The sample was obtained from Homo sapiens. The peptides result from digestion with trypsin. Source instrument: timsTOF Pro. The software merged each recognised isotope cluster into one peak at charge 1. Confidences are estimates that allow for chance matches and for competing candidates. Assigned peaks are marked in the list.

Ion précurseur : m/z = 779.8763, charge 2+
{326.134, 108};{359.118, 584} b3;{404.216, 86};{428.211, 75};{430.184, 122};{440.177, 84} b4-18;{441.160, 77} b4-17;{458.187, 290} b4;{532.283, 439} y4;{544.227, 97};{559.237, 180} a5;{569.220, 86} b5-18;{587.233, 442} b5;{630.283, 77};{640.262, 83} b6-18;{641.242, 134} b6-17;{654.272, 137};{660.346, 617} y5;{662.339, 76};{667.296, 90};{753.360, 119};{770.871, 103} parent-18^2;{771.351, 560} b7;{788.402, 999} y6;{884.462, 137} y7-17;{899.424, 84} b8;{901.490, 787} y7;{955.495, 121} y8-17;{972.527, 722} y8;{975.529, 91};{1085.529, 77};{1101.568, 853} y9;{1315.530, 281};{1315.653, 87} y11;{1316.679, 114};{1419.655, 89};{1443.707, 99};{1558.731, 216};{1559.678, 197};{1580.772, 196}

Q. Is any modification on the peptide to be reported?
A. Nope.

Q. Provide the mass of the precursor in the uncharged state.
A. It comes to 1557.738 Da, via (m/z − 1.00728) × 2.

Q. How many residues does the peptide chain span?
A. The peptide is 13 residues long.

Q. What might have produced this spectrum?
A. NEDVEALQQQQTR, 99%

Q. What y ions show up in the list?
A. y4, y5, y6, y7, y8, y9 and y11.

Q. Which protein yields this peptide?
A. RILP-like protein 1 (RILPL1, Q5EBL4), residues 188 to 200.